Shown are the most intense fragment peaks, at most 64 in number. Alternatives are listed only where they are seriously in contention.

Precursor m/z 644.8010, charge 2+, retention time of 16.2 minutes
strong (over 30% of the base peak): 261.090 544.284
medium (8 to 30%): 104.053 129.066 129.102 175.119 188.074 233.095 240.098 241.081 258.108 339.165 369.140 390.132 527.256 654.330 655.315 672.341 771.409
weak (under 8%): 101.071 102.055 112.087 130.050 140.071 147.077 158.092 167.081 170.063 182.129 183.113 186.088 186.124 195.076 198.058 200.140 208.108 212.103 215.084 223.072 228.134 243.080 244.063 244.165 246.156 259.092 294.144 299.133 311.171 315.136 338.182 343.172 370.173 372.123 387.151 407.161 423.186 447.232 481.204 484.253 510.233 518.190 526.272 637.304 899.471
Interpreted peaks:
y1 +R 175.12
y2 +A 246.16
y4 +SN 447.23
y5 +P 544.28
y6 +Q 672.34
y7 +V 771.41
y8 +Q 899.47
b2 +ME 261.09
b3 +E 390.13
b4 +Q 518.19
y1-NH3 158.09
y3-NH3 343.17
y5-H2O 526.27
y5-NH3 527.26
y6-H2O 654.33
y6-NH3 655.32
b2-H2O 243.08
b3-H2O 372.12
a2 233.10
internal-NA 186.09
internal-QV-CO 200.14
internal-QV 228.13
internal-EQ-H2O 240.10
internal-EE-H2O 241.08
internal-EQ 258.11
internal-EE 259.09
internal-PSN 299.13
internal-EEQ-H2O 369.14
internal-PSNA 370.17
internal-EEQ 387.15
imm Q 101.07
imm E 102.06
imm M 104.05
imm R-NH3 112.09
Peptide: MEEQVQPSNAR (confident)
Modifications: none
Molecular formula: C51H85N17O20S
Monoisotopic mass: 1287.5877 Da
Mass error: -0.2 ppm
Intensity explained: 78%
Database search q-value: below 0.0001
Protein: Polyisoprenyl-teichoic acid--peptidoglycan teichoic acid transferase TagU (lytR, A0A0B6AJ04)
Organism: Priestia megaterium
Observed mass: 1287.587 Da

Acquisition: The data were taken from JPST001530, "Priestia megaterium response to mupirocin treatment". The biological source of the sample is Priestia megaterium NBRC 15308 = ATCC 14581. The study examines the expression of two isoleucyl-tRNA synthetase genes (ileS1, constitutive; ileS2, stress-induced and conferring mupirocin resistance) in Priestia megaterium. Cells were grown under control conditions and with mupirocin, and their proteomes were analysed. Sample conditions: strain: NBRC 15308 (ATCC 14581). The proteins underwent trypsin digestion. What were the spectra measured on? Q Exactive.